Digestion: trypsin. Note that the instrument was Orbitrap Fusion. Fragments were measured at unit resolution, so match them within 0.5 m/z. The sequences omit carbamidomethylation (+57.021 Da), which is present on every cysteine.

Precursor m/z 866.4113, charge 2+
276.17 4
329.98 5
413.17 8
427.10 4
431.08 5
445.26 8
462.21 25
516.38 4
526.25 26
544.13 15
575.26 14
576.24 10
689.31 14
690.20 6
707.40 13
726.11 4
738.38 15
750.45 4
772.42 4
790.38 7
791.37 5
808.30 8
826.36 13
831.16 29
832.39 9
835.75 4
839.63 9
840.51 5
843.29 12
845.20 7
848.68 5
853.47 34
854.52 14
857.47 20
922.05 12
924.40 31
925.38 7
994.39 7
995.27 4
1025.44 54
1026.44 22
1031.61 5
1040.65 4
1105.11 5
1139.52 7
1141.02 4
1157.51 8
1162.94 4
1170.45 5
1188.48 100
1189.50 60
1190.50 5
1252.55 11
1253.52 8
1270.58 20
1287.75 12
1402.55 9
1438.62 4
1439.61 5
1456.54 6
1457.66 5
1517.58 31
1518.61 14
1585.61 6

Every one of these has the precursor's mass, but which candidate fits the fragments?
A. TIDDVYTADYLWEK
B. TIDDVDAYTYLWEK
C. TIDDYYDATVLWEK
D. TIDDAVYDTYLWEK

Option A. Ion matches (b and y): 21 for A, 17 for B, 12 for C and 16 for D.

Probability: 99%
Peak annotations: 276.17 y2 | 329.98 b3 | 427.10 b4-H2O | 462.21 y3 | 516.38 a5 | 526.25 b5-H2O | 544.13 b5 | 575.26 y4 | 689.31 b6-H2O | 690.20 b6-H2O isotope | 707.40 b6 | 738.38 y5 | 750.45 y12-H2O 2+ | 790.38 b7-H2O | 808.30 b7 | 853.47 y6 | 854.52 y6 isotope | 857.47 precursor-H2O 2+ | 924.40 y7 | 925.38 y7 isotope | 994.39 b9 | 995.27 b9 isotope | 1025.44 y8 | 1026.44 y8 isotope | 1139.52 b10-H2O | 1157.51 b10 | 1170.45 y9-H2O | 1188.48 y9 | 1189.50 y9 isotope | 1252.55 b11-H2O | 1253.52 b11-H2O isotope | 1270.58 b11 | 1287.75 y10 | 1402.55 y11 | 1438.62 b12-H2O | 1439.61 b12-NH3 | 1456.54 b12 | 1457.66 b12 isotope | 1517.58 y12 | 1518.61 y12 isotope | 1585.61 b13